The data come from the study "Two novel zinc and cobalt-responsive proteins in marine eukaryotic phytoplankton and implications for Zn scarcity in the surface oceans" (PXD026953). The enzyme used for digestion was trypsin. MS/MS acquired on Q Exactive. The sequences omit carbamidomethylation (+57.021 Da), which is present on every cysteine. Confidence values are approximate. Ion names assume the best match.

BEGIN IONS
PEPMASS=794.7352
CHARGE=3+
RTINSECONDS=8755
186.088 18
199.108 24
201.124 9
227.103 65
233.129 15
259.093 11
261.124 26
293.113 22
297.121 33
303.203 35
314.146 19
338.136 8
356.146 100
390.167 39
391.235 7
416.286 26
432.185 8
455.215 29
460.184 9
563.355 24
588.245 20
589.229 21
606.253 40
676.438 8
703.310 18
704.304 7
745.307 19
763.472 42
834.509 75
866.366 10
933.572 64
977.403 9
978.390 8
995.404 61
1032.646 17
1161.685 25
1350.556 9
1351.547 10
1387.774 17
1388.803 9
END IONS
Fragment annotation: y3 (303.203), y4 (416.286), y5 (563.355), y6 (676.438), y7 (763.472), y8 (834.509), y9 (933.572), y10 (1032.646), y11 (1161.685), y13 (1387.774), b2 (186.088), b3 (314.146), b5 (606.253), b6 (703.310), b7 (866.366), b8 (995.404), b11 (1350.556), b3-NH3 (297.121), b4-NH3 (460.184), b5-H2O (588.245), b5-NH3 (589.229), b8-H2O (977.403), b8-NH3 (978.390), int(EP-CO) (199.108), int(SL) (201.124), int(EP) (227.103), int(PY-CO) (233.129), int(EE) (259.093), int(PY) (261.124), int(YE) (293.113), int(EPE-H2O) (338.136), int(EPE) (356.146), int(YEP) (390.167), int(PEEV) (455.215), int(PYEPEE) (745.307)
Interpretation: QGQYEPYEPEEVVASLFIGVK
Conf.: near certain, 99%
Elemental formula: C110H164N24O35 | Explained intensity: 96% | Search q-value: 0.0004 | Neutral mass: 2381.184 Da | Order not shown by the fragments: Q1-G2, Y4-E5, P9-E10, G19-K21